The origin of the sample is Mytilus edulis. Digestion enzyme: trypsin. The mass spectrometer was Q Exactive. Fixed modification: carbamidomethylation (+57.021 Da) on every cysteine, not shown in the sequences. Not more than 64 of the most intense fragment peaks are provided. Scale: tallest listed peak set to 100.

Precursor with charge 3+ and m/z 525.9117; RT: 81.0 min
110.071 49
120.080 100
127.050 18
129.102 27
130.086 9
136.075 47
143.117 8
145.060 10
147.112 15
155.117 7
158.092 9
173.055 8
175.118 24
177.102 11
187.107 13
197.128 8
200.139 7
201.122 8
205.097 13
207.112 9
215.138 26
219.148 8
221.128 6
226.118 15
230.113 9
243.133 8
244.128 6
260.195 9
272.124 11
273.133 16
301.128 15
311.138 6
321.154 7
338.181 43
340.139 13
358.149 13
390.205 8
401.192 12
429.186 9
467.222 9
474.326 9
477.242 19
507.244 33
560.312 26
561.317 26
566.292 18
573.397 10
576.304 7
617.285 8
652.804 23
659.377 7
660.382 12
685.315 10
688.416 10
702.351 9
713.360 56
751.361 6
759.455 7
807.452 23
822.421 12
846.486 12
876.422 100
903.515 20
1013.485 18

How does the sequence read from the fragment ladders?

The precursor ion at m/z 525.9117 carries charge 3+, so its neutral mass is 1574.713 Da.

y ions: C-terminus first, starting mass water plus a proton (19.018):
y1 175.118: +156.100 = R
y2 338.181: +163.063 = Y
y3 467.222: +129.041 = E
y4 566.292: +99.070 = V
y5 713.360: +147.068 = F
y6 876.422: +163.062 = Y
y7 1013.485: +137.063 = H
Subtracting the last y ion from MH+: 562.24 = an open gap

b ladder, read from the N-terminal end, beginning with a proton (1.007):
b2 173.055: +172.048 = possibly D + G
b3 272.124: +99.069 = V

Between the cleavages of b 272.124 and y 1013.485, by the precursor mass: 291.12 = possibly Q + Y

Sequence with mass gaps: (172.048 Da)V(291.12 Da)HYFVEYR.

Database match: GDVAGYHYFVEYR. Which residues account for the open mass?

172.048 Da is GD, whose residues add up to 172.048.
291.12 Da is AGY, whose residues add up to 291.122.
Calculated mass 1574.715 Da; observed 1574.713 Da.

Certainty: 99%
Peak labels: {"110.071": "Imm-H", "120.080": "Imm-F", "136.075": "Imm-Y", "145.060": "a2", "158.092": "y1-NH3", "173.055": "b2", "175.118": "y1", "244.128": "a3", "272.124": "b3", "273.133": "int(YH-CO)", "301.128": "int(YH)", "311.138": "int(YF)", "321.154": "y2-NH3", "338.181": "y2", "358.149": "int(GYH)", "429.186": "int(AGYH)", "467.222": "y3", "507.244": "y7++", "566.292": "y4", "617.285": "y9++", "652.804": "y10++", "713.360": "y5", "876.422": "y6", "1013.485": "y7"}